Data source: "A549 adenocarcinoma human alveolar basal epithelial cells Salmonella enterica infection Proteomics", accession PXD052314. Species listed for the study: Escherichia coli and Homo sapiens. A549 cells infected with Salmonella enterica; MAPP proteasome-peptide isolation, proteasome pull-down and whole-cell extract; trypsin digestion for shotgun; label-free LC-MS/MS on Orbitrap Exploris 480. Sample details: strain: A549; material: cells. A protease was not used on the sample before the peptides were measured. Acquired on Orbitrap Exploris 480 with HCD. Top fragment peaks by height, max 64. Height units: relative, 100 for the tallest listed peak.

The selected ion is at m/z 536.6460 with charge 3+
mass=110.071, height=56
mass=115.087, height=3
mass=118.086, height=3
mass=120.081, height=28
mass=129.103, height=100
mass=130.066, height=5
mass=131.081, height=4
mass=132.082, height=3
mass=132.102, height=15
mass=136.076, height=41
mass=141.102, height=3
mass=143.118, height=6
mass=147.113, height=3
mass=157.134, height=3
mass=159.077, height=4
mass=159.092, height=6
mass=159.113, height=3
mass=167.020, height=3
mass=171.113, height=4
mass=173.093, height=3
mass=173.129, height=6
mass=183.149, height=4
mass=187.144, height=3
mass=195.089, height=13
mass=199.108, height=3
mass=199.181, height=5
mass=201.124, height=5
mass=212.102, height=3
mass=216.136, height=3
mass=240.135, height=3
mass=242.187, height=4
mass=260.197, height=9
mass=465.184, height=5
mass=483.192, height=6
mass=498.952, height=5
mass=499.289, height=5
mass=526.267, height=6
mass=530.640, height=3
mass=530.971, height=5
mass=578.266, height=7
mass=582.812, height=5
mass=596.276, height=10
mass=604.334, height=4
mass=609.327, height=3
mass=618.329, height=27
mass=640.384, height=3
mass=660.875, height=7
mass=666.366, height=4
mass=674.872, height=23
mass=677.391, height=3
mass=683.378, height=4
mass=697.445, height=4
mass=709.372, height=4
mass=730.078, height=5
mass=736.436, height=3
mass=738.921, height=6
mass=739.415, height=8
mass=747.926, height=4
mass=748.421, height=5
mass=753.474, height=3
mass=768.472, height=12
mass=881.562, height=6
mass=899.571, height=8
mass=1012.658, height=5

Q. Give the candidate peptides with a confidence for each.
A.
#1 HGNSSIIADRIALKL (very strong, 99%)

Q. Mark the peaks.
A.
110.071 → Imm-H
132.102 → y1+
173.129 → internal SI-CO
187.144 → y3++
195.089 → b2+
201.124 → internal SI
242.187 → y2-H2O+
260.197 → y2+
465.184 → b5-H2O+
483.192 → b5+
526.267 → b10++
530.640 → precursor-H2O+++
530.971 → precursor-NH3+++
578.266 → b6-H2O+
582.812 → b11++
596.276 → b6+
609.327 → b12-H2O++
618.329 → b12++
666.366 → b13-NH3++
674.872 → b13++
709.372 → b7+
738.921 → b14++
881.562 → y8-H2O+
899.571 → y8+
1012.658 → y9+

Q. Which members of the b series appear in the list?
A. b2, b5, b6, b7, b10, b11, b12, b13 and b14.

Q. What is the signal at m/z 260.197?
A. The ion y2+ accounts for m/z 260.197: the last 2 residues (KL), charge 1+.

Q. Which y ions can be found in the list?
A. y1, y2, y3, y8 and y9.